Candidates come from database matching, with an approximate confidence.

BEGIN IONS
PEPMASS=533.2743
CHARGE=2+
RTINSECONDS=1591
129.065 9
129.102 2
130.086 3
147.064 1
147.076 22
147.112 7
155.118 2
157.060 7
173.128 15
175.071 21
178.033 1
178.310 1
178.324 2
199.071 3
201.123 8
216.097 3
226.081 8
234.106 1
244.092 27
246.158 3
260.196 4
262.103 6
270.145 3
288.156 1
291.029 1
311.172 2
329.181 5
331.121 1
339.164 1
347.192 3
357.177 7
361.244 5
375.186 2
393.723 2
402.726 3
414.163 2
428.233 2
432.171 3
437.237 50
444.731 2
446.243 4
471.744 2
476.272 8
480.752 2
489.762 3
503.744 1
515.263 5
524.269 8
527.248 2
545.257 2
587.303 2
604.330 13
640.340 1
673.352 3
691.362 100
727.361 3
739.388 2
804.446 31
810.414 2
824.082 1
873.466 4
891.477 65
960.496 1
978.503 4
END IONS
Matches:
* SSSLSQDTIK (99%)
Modifications: none
Theoretical neutral mass: 1064.5350 Da
Precursor mass error: -0.9 ppm
Intensity explained: 89%
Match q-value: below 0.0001
Observed mass: 1064.534 Da
Termini: one end was not made by the enzyme
Stretches of unproven order: none
Fragment annotation:
- y1-H2O+, 129.102
- y1-NH3+, 130.086
- a2+, 147.076
- y1+, 147.112
- b2-H2O+, 157.060
- int SL-CO, 173.128
- b2+, 175.071
- int SL, 201.123
- int SQ, 216.097
- a3+, 234.106
- b3-H2O+, 244.092
- y2+, 260.196
- b3+, 262.103
- int SSL-H2O, 270.145
- int SSL, 288.156
- int LSQ-H2O, 311.172
- int LSQ, 329.181
- a4+, 347.192
- b4-H2O+, 357.177
- y3+, 361.244
- b4+, 375.186
- y7-H2O++, 393.723
- y7++, 402.726
- int SQDT, 432.171
- y8-H2O++, 437.237
- y8++, 446.243
- y4+, 476.272
- y9-H2O++, 480.752
- y9++, 489.762
- precursor-H2O++, 524.269
- y5-NH3+, 587.303
- y5+, 604.330
- y6-H2O+, 673.352
- y6+, 691.362
- y7+, 804.446
- y8-H2O+, 873.466
- y8+, 891.477
- y9-H2O+, 960.496
- y9+, 978.503

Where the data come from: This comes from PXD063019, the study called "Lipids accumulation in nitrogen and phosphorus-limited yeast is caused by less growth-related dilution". Species listed for the study: Yarrowia lipolytica and Rhodotorula toruloides. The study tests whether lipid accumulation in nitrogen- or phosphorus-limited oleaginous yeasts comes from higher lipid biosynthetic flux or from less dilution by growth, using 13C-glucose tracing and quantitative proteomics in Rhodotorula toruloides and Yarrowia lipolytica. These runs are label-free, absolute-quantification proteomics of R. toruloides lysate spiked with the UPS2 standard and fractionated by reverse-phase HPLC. Proteins were digested with trypsin. Precursors were fragmented using HCD.